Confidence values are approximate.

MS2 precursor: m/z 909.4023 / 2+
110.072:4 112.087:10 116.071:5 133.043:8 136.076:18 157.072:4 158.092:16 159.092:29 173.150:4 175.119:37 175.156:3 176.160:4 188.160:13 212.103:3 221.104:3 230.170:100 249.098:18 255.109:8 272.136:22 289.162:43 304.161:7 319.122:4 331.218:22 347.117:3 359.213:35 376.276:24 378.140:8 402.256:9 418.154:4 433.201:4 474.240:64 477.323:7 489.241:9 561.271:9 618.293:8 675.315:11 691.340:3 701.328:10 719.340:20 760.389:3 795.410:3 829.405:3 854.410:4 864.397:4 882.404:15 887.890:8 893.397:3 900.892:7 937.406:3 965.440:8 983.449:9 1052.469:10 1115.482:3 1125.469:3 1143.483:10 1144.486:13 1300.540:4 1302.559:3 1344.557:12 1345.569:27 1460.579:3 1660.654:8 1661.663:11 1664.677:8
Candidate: [+229.1629]-EDSGTYTC[+57.0215]WAENR
Confidence: 0.99
Molecular formula: C73[13C]4H113N20[15N]O28S
Backbone bonds with an ion: 11 of 12
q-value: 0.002
Protein's organism: Mus musculus
Order not fixed by the main ion series: A10-E11
Assignments:
112.087  imm(R-NH3)
133.043  imm(C(cam))
136.076  imm(Y)
158.092  y1-NH3
159.092  imm(W)
175.119  y1
230.170  cleaved tag
272.136  y2-NH3
289.162  y2
319.122  C[+57.0215]W-CO internal
331.218  a1
347.117  C[+57.0215]W internal
359.213  b1
418.154  C[+57.0215]WA internal
474.240  b2
489.241  y4
561.271  b3
618.293  b4
675.315  y5
701.328  b5-H2O
719.340  b5
854.410  a6
864.397  b6-H2O
882.404  b6
900.892  p-NH3++
965.440  b7-H2O
983.449  b7
1115.482  a8
1125.469  b8-H2O
1143.483  b8
1144.486  b8 M+1
1344.557  y11

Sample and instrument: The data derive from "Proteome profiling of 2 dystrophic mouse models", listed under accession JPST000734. Sample from Mus musculus. Sample details: strain: C57BL/6 background; material: tibialis anterior muscle; health: mixed: healthy and Duchenne muscular dystrophy models; time: 16 weeks of age; multiplexed genotypes: wild type, mdx, mdx52 (3 mice each); fraction: IEF fraction 15. Protease used: trypsin. Acquisition details: instrument Q Exactive, fragmentation HCD.